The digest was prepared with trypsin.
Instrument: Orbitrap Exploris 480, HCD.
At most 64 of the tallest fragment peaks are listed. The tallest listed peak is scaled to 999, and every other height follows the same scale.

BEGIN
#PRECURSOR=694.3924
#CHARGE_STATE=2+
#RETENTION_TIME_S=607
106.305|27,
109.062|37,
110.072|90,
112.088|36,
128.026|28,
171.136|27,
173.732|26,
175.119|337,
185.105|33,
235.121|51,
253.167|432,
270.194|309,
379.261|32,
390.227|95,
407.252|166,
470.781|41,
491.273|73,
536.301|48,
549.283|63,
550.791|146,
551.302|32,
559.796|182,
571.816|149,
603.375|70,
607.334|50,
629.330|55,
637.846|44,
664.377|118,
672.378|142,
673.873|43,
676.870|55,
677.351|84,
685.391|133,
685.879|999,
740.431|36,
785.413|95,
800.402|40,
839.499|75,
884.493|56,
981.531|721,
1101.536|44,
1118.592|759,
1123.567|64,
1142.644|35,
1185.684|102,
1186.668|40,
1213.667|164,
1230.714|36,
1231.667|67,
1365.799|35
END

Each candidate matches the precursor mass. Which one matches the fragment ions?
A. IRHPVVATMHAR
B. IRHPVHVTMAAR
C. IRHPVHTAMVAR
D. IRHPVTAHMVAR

Candidate B: IRHPVHVTMAAR. The b and y ions that match come to 15 for A, 20 for B, 16 for C and 15 for D.

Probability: 0.99
Interpreted peaks: y1 = 175.119, y5 = 549.283, y7 = 785.413, y8 = 884.493, y9 = 981.531, y9²⁺ = 491.273, y10 = 1118.592, y10²⁺ = 559.796, y11²⁺ = 637.846, b2 = 270.194, b3 = 407.252, b5 = 603.375, b6 = 740.431, b7 = 839.499, b8²⁺ = 470.781, b9²⁺ = 536.301, b10 = 1142.644, b10²⁺ = 571.816, b11 = 1213.667, b11²⁺ = 607.334, y10-H2O²⁺ = 550.791, y11-NH3²⁺ = 629.330, b2-NH3 = 253.167, b3-NH3 = 390.227, a3 = 379.261, prec-H2O²⁺ = 685.391, prec-NH3²⁺ = 685.879, internal-HP = 235.121, imm H = 110.072, imm R-NH3 = 112.088